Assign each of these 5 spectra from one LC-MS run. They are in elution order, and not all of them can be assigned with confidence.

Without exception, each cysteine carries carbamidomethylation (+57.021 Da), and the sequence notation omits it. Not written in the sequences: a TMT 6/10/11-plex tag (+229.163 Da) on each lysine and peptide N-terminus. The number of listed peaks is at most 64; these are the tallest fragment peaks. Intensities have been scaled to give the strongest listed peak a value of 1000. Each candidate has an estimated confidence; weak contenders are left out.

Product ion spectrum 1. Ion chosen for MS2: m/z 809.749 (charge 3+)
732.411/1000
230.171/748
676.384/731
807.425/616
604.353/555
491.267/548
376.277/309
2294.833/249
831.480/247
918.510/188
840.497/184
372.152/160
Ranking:
* SSSIQVSASGSTGEIMGNEK (probable, 90%)
Calculated mass: 2426.2365 Da; Intensity explained: 89%; Order taken from the database: S1-S3, A8-I15, G17-E19
Fragment matches:
732.411/1000 <b5>
230.171/748 <intact tag>
676.384/731 <y4>
807.425/616 <y5>
604.353/555 <b4>
491.267/548 <b3>
376.277/309 <y1>
2294.833/249 <?>
831.480/247 <b6>
918.510/188 <b7>
840.497/184 <?>
372.152/160 <?>

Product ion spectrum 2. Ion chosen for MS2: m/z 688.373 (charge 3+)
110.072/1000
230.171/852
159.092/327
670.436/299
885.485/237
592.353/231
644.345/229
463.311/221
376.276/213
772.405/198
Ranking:
* DLAN(+0.98)GAITWAEVESK (probable, 85%)
Calculated mass: 2062.0988 Da; Intensity explained: 66%; From protein: Glycine--tRNA ligase (gars1, A0AB13A8A7); Order taken from the database: D1-N4, G5-A6, T8-V12
Fragment matches:
110.072/1000 <?>
230.171/852 <intact tag>
159.092/327 <Imm-W>
670.436/299 <?>
885.485/237 <b7>
592.353/231 <y3>
644.345/229 <b4>
463.311/221 <y2>
376.276/213 <y1>
772.405/198 <b6>

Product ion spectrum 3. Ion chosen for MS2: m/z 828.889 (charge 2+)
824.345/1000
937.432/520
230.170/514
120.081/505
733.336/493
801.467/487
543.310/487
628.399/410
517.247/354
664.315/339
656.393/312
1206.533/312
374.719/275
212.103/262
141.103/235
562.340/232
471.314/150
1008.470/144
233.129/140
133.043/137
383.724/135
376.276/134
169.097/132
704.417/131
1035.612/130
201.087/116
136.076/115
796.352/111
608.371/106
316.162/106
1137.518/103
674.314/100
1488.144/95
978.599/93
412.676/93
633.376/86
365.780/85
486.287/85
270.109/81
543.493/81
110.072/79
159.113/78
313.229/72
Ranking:
* DGDFCLAESVAIM (secure, 99%)
Calculated mass: 1655.7738 Da; Intensity explained: 42%; From protein: glutathione transferase (gstt1b, Q6PH41); Order taken from the database: D1-D3, S9-M13
Fragment matches:
824.345/1000 <b5>
937.432/520 <b6>
230.170/514 <intact tag>
120.081/505 <Imm-F>
733.336/493 <?>
801.467/487 <?>
543.310/487 <?>
628.399/410 <?>
517.247/354 <b3>
664.315/339 <b4>
656.393/312 <?>
1206.533/312 <b9-H2O>
374.719/275 <?>
212.103/262 <?>
141.103/235 <?>
562.340/232 <?>
471.314/150 <?>
1008.470/144 <b7>
233.129/140 <?>
133.043/137 <Imm-C(cam)>
383.724/135 <?>
376.276/134 <?>
169.097/132 <?>
704.417/131 <?>
1035.612/130 <?>
201.087/116 <?>
136.076/115 <?>
796.352/111 <a5>
608.371/106 <?>
316.162/106 <?>
1137.518/103 <b8>
674.314/100 <?>
1488.144/95 <?>
978.599/93 <?>
412.676/93 <?>
633.376/86 <?>
365.780/85 <?>
486.287/85 <?>
270.109/81 <?>
543.493/81 <?>
110.072/79 <?>
159.113/78 <?>
313.229/72 <?>

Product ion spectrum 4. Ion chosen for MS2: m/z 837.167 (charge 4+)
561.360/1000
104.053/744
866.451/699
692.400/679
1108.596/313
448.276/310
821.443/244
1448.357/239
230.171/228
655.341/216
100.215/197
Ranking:
* AFIMEQAGGMATTGAMNVLDIQPESIHQR (uncertain, 60%)
Fragment matches:
561.360/1000 <b3>
104.053/744 <Imm-M>
866.451/699 <y7>
692.400/679 <b4>
1108.596/313 <?>
448.276/310 <b2>
821.443/244 <b5>
1448.357/239 <?>
230.171/228 <intact tag>
655.341/216 <?>
100.215/197 <?>

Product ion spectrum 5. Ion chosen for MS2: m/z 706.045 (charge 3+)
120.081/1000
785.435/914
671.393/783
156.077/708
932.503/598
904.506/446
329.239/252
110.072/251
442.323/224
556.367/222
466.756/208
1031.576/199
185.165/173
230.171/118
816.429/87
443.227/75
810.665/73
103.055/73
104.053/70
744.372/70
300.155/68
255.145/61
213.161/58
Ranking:
* VINDNFVIVEGLMSTVH (secure, 99%)
Calculated mass: 2115.1237 Da; Intensity explained: 93%; From protein: Glyceraldehyde-3-phosphate dehydrogenase (gapdh, Q5XJ10); Order taken from the database: I8-E10, G11-M13, S14-T15
Fragment matches:
120.081/1000 <Imm-F>
785.435/914 <b5>
671.393/783 <b4>
156.077/708 <y1>
932.503/598 <b6>
904.506/446 <a6>
329.239/252 <b1>
110.072/251 <Imm-H>
442.323/224 <b2>
556.367/222 <b3>
466.756/208 <?>
1031.576/199 <b7>
185.165/173 <internal-VI-CO>
230.171/118 <intact tag>
816.429/87 <?>
443.227/75 <y4>
810.665/73 <?>
103.055/73 <?>
104.053/70 <Imm-M>
744.372/70 <y7>
300.155/68 <internal-EGL>
255.145/61 <y2>
213.161/58 <internal-VI>

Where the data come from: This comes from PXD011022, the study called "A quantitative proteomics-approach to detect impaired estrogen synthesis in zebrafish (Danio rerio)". Sample source (organism): Danio rerio. Experimental condition: material: liver; time: 21 days exposure. Digestion: trypsin. Data were collected on Q Exactive.